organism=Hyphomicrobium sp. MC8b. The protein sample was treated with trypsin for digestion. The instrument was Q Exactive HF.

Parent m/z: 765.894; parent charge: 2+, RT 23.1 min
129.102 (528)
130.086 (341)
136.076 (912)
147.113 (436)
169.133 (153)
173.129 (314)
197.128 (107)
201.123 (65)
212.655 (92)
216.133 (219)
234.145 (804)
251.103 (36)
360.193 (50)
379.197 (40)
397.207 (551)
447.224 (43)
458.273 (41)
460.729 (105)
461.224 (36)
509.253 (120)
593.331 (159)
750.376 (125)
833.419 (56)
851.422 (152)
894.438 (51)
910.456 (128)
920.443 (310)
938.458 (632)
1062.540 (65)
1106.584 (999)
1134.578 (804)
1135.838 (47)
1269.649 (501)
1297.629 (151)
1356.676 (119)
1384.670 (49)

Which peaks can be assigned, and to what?
  147.113 y1
  234.145 y2
  397.207 y3
  593.331 y5
  910.456 y8
  201.123 b2
  458.273 b4
  750.376 b6
  851.422 b7
  938.458 b8
  1134.578 b10
  1297.629 b11
  1384.670 b12
  129.102 y1-H2O
  130.086 y1-NH3
  216.133 y2-H2O
  379.197 y3-H2O
  833.419 b7-H2O
  920.443 b8-H2O
  460.729 b8-H2O 2+
  461.224 b8-NH3 2+
  509.253 b9-H2O 2+
  173.129 a2
  1106.584 a10
  1269.649 a11
  1356.676 a12
  169.133 internal-PV-CO
  197.128 internal-PV
  251.103 internal-YS
  360.193 internal-PVY
  447.224 internal-SPVY
  136.076 immonium Y

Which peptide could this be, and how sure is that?
TVTRYETSPVYSK
Est. probability: 0.99

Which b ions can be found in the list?
b2, b4, b6, b7, b8, b10, b11 and b12.

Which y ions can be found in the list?
y1, y2, y3, y5 and y8.

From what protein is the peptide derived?
Enamine deaminase RidA, house cleaning of reactive enamine intermediates, YjgF/YER057c/UK114 family (SAMN04488557_1801, A0A1I7NEA3, Hyphomicrobium facile), residues 2 to 14.